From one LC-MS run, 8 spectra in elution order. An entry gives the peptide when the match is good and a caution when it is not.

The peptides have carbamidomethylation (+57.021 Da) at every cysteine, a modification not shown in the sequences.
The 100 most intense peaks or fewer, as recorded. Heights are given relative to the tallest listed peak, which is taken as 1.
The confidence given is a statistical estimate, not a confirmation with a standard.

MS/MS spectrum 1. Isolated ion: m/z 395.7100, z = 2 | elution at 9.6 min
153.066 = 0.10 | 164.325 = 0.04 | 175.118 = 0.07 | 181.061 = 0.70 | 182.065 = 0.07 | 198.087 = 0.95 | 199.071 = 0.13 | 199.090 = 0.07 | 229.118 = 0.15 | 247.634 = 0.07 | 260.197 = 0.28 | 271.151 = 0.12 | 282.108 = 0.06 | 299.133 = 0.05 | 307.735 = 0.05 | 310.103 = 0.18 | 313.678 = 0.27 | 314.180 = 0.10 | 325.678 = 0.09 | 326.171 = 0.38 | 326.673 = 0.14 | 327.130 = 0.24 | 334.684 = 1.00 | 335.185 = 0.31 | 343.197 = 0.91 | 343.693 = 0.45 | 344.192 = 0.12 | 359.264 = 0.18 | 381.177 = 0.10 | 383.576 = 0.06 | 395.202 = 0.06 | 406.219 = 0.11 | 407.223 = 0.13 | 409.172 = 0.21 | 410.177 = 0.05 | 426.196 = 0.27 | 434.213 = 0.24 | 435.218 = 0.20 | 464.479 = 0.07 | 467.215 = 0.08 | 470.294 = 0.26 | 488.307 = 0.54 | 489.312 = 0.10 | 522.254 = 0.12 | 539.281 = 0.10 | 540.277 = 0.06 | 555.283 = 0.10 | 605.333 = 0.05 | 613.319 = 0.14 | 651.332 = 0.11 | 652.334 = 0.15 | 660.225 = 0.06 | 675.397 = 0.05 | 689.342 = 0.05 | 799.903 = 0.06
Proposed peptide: unassigned

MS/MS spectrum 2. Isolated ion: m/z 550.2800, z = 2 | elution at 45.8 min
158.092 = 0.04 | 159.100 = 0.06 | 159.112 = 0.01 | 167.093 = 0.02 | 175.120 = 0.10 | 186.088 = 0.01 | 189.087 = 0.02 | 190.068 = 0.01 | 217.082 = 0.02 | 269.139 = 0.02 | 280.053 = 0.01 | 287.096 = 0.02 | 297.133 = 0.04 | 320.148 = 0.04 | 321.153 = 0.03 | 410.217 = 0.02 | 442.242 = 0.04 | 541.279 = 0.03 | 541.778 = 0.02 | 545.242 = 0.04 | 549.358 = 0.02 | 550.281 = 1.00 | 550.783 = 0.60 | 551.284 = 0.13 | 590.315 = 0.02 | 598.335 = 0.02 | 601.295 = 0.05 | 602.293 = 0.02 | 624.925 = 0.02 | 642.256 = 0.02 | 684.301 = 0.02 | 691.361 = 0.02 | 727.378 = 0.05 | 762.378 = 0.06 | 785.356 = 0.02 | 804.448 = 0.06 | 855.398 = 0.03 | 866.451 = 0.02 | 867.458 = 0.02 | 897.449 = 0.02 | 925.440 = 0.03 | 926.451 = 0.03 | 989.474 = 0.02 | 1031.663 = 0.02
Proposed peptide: SEREFLYR 0.90
What each peak is:
  175.120 y1
  598.335 y4
  727.378 y5
  442.242 y6(2+)
  217.082 b2
  762.378 b6
  925.440 b7
  158.092 y1-NH3
  866.451 y6-NH3
  189.087 a2
  897.449 a7
  541.279 prec-H2O(2+)
  550.281 prec(2+)
  541.778 prec-H2O(2+) iso1
  550.783 prec(2+) iso1
  551.284 prec(2+) iso2
  867.458 y6-NH3 iso1
  926.451 b7 iso1

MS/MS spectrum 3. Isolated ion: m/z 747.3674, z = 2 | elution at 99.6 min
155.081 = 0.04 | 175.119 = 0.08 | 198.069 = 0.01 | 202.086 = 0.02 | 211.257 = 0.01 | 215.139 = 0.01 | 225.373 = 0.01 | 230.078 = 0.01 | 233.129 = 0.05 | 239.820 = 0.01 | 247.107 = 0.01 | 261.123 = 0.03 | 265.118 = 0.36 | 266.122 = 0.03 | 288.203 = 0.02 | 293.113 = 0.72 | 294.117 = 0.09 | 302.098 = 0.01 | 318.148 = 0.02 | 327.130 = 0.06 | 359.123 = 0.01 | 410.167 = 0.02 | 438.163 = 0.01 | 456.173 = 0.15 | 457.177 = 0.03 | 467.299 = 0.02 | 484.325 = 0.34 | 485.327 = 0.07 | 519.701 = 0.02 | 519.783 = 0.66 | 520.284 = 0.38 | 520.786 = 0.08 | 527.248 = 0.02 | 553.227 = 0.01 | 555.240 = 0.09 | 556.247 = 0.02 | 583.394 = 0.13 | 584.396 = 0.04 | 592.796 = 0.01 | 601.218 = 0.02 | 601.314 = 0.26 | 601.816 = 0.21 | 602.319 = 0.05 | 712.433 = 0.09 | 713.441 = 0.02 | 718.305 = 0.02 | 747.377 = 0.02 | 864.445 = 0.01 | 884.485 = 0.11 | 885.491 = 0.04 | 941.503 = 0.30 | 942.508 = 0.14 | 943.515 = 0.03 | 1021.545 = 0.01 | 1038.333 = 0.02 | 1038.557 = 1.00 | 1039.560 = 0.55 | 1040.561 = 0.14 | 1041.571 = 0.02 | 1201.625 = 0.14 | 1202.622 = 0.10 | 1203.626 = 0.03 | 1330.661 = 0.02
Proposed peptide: YEDCKNGARKPR 0.55
What each peak is:
  175.119 y1
  1201.625 y10
  601.314 y10(2+)
  1330.661 y11
  293.113 b2
  592.796 y10-NH3(2+)
  265.118 a2
  266.122 a2 iso1
  294.117 b2 iso1
  601.816 y10(2+) iso1
  602.319 y10(2+) iso2
  1202.622 y10 iso1
  1203.626 y10 iso2

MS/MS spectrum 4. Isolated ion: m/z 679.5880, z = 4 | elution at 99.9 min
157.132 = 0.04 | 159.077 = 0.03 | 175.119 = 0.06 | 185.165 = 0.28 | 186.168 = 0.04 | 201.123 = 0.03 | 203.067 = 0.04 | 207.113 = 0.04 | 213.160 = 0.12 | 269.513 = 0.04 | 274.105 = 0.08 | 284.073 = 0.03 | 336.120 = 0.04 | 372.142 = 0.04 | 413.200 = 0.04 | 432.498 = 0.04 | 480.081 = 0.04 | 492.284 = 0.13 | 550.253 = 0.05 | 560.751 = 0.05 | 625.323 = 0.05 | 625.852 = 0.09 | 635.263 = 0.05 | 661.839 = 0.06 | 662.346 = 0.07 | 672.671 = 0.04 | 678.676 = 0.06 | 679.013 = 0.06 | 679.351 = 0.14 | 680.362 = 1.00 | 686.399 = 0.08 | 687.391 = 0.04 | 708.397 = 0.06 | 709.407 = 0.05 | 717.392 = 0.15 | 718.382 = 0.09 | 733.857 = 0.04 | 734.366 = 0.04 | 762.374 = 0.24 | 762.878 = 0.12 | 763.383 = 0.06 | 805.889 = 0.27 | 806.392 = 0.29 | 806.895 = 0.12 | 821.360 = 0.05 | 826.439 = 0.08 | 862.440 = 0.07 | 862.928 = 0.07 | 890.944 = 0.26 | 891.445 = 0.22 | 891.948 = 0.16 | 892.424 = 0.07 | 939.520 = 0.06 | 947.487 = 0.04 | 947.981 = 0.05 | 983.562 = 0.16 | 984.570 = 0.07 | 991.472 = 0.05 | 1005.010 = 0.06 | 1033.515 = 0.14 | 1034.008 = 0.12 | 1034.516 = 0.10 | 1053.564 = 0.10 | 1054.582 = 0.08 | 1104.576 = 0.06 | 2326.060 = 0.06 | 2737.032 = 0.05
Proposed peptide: no reliable match

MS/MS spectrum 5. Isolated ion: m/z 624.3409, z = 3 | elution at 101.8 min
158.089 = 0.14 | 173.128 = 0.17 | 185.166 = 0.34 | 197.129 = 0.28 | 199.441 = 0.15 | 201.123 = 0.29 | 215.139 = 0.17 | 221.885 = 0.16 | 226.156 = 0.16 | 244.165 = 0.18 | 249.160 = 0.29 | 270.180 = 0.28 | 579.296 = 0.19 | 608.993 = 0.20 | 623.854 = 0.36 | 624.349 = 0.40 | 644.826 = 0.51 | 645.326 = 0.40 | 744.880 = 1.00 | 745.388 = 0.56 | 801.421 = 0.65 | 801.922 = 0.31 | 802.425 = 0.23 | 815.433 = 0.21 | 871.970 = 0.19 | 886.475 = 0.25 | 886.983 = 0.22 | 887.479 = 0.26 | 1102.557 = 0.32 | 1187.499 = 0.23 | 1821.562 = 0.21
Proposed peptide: VGILSIGEEEGKGNELVK 0.80; else VGLLSIGEEEGKGNELVK 0.10
What each peak is for the leading candidate:
  644.826 y12(2+)
  744.880 y14(2+)
  801.421 y15(2+)
  886.475 y17(2+)
  270.180 b3
  173.128 int LS-CO
  201.123 int LS
  645.326 y12(2+) iso1
  745.388 y14(2+) iso1
  801.922 y15(2+) iso1
  802.425 y15(2+) iso2
  886.983 y17(2+) iso1
  887.479 y17(2+) iso2

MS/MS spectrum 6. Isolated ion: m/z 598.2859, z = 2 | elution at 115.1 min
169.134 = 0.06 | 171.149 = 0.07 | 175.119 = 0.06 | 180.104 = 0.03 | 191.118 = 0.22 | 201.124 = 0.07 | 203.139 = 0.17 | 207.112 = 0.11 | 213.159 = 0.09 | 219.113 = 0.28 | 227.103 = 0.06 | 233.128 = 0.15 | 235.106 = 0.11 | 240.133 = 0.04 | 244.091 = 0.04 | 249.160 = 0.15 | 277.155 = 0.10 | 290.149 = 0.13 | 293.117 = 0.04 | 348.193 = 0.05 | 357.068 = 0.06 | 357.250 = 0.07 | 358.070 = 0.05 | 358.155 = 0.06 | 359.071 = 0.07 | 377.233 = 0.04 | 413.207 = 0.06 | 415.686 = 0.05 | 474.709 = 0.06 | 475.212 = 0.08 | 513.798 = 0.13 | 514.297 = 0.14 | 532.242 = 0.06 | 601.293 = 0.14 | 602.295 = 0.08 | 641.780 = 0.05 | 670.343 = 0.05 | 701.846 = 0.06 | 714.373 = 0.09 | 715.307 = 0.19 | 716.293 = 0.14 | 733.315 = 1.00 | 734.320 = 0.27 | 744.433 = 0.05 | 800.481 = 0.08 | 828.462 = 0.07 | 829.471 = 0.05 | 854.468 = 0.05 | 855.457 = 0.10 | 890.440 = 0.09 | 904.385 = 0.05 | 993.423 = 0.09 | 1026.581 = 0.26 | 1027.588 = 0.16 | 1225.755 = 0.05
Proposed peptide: no confident match

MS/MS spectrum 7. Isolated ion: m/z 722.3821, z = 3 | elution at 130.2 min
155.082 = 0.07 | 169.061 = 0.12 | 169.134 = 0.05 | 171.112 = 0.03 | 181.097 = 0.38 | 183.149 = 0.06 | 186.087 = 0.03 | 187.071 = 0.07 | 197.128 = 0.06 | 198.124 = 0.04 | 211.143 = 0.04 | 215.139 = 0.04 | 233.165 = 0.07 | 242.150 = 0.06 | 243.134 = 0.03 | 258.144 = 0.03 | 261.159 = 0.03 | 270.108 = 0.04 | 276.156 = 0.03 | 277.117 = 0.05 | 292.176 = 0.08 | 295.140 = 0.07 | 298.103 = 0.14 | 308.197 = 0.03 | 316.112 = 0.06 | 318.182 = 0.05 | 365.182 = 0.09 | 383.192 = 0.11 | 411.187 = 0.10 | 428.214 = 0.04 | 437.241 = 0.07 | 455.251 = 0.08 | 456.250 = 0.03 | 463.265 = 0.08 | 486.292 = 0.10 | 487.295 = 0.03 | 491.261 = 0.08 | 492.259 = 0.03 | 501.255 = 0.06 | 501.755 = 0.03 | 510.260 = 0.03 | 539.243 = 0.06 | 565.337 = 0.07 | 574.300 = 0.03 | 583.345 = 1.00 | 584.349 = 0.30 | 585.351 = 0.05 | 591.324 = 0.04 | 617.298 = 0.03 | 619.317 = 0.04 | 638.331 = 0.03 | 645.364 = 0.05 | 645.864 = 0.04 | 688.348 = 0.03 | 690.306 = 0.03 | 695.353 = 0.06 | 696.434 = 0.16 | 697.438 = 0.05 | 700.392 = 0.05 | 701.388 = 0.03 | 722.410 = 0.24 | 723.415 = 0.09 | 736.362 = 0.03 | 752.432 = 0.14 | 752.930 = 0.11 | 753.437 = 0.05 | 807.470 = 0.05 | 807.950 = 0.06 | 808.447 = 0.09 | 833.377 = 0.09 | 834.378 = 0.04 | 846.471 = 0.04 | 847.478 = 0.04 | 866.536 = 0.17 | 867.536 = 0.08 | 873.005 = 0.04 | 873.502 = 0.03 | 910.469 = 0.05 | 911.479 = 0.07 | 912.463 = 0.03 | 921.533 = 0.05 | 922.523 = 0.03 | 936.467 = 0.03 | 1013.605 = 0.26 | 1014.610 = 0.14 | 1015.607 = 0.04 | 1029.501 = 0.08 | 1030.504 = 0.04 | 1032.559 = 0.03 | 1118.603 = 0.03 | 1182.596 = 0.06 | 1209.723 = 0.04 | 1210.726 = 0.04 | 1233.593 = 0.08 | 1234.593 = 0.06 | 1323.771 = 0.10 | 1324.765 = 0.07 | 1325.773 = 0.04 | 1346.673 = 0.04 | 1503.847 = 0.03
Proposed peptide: none found

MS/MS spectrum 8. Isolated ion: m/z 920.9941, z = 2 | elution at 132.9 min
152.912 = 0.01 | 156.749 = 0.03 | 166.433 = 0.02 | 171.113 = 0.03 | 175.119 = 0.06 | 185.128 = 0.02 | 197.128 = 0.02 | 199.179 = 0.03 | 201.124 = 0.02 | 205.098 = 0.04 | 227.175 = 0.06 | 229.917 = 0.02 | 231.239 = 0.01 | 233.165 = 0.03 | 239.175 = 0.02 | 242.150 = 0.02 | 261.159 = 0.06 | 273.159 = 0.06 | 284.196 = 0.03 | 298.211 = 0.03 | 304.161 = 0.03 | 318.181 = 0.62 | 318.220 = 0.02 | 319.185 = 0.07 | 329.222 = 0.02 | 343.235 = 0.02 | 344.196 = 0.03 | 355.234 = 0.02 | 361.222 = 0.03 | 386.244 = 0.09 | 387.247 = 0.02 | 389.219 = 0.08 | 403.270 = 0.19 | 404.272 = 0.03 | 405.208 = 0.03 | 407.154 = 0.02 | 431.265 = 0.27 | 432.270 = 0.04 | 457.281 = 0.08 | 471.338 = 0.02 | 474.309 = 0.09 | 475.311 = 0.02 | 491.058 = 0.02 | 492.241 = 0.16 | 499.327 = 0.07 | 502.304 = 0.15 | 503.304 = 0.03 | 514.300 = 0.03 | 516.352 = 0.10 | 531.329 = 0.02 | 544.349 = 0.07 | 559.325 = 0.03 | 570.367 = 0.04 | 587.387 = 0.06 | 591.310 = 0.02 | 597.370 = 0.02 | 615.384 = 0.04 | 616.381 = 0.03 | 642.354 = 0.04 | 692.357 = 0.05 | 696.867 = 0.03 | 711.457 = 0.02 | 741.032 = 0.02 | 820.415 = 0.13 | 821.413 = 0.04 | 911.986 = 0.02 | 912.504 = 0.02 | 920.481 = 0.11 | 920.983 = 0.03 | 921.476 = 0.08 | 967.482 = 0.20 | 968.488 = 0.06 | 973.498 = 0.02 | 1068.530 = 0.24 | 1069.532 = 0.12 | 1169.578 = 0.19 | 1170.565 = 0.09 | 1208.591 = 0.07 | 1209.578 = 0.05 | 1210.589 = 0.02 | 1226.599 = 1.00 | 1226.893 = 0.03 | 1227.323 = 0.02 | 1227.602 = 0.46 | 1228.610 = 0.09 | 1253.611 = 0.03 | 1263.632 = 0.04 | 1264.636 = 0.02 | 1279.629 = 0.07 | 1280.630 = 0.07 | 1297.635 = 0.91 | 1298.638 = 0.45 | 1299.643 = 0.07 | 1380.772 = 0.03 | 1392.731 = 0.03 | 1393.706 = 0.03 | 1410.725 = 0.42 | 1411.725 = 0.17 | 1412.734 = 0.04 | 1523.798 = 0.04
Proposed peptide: unknown

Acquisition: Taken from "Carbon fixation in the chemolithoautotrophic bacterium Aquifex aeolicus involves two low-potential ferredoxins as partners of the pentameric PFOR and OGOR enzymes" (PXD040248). Sample organism: Aquifex aeolicus. Shotgun proteomic profiling of the chemolithoautotrophic hyperthermophile Aquifex aeolicus grown on hydrogen, thiosulfate and CO2, to check which carbon fixation enzymes (reverse TCA cycle, putative Wood-Ljungdahl-like pathway) are produced. These two runs are duplicate total-protein extracts prepared with the S-Trap method; there is no experimental contrast. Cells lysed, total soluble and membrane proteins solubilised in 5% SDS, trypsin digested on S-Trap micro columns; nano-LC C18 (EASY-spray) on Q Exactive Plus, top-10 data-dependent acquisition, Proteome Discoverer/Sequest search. Recorded for this sample: strain: VF5; material: cells; medium: SME mineral medium with H2/CO2 and thiosulfate; time: late exponential phase; extract: soluble fraction. Protein cleavage by trypsin. Fragmentation was done with HCD.